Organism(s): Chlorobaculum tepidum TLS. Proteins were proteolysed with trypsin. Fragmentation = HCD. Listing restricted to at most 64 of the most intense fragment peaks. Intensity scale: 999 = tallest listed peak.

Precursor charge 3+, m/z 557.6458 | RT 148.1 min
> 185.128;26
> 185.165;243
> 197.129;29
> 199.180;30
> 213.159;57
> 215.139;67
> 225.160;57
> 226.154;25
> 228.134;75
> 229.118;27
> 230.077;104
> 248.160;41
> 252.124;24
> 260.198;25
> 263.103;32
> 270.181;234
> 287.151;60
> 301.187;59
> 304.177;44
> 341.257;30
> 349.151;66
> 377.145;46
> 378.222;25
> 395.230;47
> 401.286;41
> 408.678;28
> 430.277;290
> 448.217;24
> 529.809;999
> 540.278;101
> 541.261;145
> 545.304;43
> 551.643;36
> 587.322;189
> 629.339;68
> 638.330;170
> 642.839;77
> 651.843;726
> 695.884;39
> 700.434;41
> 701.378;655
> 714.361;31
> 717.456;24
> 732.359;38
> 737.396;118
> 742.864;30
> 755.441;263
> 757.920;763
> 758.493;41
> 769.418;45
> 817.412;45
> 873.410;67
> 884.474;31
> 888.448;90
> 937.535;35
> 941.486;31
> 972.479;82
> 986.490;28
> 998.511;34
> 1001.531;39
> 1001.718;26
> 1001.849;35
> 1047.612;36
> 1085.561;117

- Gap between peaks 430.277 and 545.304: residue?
  The gap is 115.027, which matches aspartate (D), residue mass 115.027.

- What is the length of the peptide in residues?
  15 amino acid residues.

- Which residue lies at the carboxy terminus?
  Arginine, symbol R.

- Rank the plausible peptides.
  1. GVLVEDFRPLDIAAR (prob. 99%)

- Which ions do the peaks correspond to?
  int(IA) at 185.128, int(VL-CO) at 185.165, int(VL) at 213.159, int(VE) at 229.118, int(DF) at 263.103, b3 at 270.181, int(FR) at 304.177, y7^2 at 378.222, y4 at 430.277, y9^2 at 529.809, y5 at 545.304, precursor-H2O^3 at 551.643, y10^2 at 587.322, y11-H2O^2 at 642.839, y11^2 at 651.843, y12^2 at 701.378, y7 at 755.441, y13^2 at 757.920